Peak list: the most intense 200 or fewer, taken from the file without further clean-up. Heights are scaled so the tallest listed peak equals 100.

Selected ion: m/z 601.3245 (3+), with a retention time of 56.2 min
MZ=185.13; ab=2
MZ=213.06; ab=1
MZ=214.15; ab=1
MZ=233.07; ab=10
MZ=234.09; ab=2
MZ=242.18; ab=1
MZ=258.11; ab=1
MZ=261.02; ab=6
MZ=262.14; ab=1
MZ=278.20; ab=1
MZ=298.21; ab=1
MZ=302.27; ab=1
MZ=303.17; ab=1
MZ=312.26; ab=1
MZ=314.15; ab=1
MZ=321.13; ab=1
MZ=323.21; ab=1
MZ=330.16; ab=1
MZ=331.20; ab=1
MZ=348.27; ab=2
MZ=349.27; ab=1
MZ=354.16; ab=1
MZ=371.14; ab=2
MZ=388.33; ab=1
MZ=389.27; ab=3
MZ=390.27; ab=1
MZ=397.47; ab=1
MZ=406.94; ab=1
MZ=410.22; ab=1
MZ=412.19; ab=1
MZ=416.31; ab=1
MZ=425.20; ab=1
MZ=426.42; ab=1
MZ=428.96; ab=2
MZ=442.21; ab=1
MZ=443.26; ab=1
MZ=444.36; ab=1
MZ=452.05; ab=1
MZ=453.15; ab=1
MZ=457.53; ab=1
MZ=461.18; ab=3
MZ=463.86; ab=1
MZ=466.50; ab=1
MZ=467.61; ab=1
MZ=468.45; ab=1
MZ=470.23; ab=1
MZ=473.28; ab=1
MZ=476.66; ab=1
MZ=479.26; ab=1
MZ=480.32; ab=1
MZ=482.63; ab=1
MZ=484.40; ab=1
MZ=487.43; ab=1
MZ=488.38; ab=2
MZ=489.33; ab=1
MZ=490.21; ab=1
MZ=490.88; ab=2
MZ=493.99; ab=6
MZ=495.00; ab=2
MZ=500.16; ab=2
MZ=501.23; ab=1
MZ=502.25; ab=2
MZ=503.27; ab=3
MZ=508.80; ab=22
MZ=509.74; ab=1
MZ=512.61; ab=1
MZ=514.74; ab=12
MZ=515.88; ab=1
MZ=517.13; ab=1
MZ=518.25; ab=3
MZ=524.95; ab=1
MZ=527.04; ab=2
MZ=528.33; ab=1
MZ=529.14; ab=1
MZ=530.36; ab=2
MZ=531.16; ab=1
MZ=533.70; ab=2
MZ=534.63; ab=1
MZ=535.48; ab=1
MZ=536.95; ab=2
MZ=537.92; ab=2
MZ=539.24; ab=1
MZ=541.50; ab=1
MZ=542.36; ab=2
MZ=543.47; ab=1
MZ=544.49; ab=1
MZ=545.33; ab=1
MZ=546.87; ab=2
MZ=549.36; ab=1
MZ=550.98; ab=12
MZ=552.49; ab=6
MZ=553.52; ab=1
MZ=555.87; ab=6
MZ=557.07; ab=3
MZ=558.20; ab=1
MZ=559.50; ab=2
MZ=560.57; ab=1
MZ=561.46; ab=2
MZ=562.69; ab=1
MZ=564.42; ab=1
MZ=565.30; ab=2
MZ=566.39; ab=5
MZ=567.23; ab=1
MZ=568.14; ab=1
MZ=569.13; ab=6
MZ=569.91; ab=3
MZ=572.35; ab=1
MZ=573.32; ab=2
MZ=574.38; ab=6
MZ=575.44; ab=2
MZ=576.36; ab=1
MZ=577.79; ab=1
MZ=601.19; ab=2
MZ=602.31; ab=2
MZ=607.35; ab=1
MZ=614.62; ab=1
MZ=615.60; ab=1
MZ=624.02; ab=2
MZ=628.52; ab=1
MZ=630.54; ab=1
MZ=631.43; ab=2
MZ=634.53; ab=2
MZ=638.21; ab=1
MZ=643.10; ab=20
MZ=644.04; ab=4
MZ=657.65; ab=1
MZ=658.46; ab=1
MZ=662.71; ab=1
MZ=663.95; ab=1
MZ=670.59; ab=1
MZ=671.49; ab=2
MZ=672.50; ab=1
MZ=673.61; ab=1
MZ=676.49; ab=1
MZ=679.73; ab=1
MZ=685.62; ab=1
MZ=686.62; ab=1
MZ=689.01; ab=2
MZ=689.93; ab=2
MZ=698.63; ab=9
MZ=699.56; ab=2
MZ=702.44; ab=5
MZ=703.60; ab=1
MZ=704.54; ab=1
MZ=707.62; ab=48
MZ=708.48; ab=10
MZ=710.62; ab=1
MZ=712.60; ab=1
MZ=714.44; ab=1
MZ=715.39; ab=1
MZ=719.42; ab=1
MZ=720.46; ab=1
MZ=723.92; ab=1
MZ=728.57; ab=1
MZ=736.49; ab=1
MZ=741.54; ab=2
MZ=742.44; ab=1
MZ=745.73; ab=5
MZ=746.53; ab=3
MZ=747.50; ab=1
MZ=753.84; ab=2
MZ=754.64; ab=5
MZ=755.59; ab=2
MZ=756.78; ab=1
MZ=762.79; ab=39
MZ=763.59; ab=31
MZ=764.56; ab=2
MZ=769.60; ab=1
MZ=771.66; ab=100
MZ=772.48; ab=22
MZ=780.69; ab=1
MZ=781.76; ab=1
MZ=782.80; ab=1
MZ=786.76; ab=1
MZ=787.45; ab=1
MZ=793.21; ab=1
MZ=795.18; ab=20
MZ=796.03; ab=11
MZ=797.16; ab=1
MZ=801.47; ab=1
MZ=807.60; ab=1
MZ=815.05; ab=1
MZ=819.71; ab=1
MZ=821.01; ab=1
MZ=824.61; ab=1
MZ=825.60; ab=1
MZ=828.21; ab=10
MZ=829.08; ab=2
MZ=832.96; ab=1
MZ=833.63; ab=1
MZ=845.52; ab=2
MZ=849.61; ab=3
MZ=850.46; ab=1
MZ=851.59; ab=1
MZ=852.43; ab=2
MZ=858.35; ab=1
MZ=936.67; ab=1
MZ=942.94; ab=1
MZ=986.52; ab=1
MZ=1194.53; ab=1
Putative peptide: FLQELANHFQLINSK
ID confidence: near certain, 99%
Monoisotopic mass: 1800.9523 Da
Matched intensity: 51%
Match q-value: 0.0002
Source protein: Rho-GTPase-activating protein RGD3 (RGD3, P38870)
Protein positions: 632-646
Annotated peaks: 461.18 y4; 574.38 y5; 849.61 y7; 493.99 y8++; 643.10 y11++; 707.62 y12++; 771.66 y13++; 514.74 y13+++; 828.21 y14++; 552.49 y14+++; 261.02 b2; 389.27 b3; 518.25 b4; 631.43 b5; 671.49 b11++; 698.63 y12-H2O++; 508.80 y13-H2O+++; 233.07 a2; 550.98 y9++ or b9++; 762.79 y13-H2O++ or y13-NH3++; 390.27 b3 13C; 575.44 y5 13C; 850.46 y7 13C

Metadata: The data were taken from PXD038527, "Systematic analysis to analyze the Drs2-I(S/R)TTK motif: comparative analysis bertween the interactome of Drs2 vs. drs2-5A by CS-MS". Sample: Saccharomyces cerevisiae. Cryogenic lysis, DSSO crosslinking, GFP-Trap pull-down with stringent urea washes, on-bead reduction, alkylation and trypsin digestion, desalting; nanoLC C18 reversed-phase on LTQ-Orbitrap Velos Pro, positive mode, DDA top-20 CID. Recorded for this sample: material: cells; treatment: DSSO crosslinking 2.5 mM; extract: GFP-Trap pull-down. The digestion used trypsin. Precursors were fragmented using CID; instrument: LTQ Orbitrap Velos. Fragment tolerance: 0.5 m/z.